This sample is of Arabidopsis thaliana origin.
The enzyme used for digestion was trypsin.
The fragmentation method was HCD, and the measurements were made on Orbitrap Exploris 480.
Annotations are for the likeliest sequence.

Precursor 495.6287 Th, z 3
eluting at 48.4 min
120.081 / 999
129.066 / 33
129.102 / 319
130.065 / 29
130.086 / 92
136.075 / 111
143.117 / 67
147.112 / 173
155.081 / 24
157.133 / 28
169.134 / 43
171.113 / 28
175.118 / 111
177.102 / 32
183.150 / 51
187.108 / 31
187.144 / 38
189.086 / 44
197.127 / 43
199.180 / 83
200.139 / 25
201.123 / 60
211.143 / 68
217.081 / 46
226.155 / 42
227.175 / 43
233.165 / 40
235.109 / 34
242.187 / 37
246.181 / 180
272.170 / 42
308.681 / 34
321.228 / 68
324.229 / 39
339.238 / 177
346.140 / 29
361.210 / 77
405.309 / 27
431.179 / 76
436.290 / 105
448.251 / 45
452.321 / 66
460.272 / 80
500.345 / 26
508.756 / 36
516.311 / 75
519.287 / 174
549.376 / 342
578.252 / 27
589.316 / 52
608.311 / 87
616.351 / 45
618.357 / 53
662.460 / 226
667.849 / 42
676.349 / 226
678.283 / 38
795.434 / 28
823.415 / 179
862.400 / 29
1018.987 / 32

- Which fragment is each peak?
  120.08 → immonium F
129.10 → y1-H2O
130.09 → y1-NH3
147.11 → y1
183.15 → int PI-CO
189.09 → int SE-CO
199.18 → int LL-CO
211.14 → int PI
217.08 → int SE
226.16 → b2
227.18 → int LL
235.11 → int FS
246.18 → y2
321.23 → b3-H2O
324.23 → int IPL
339.24 → b3
361.21 → y3
431.18 → int SEVD
436.29 → b4
460.27 → y4
549.38 → b5
589.32 → y5
662.46 → b6
676.35 → y6
823.42 → y7

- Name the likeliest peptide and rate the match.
  KPIPLLFSEVDVK
Certainty: firm
Lower-ranked matches: n/a

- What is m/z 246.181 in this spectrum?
  The ion y2 accounts for m/z 246.181: the last 2 residues (VK), charge 1+.

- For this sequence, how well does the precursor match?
  Since the calculated m/z is 495.6289, the error works out to -0.5 ppm.

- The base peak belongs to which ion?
  Peak m/z 120.081 -> immonium F: the immonium ion of phenylalanine.

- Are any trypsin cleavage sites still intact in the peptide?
  No missed cleavages.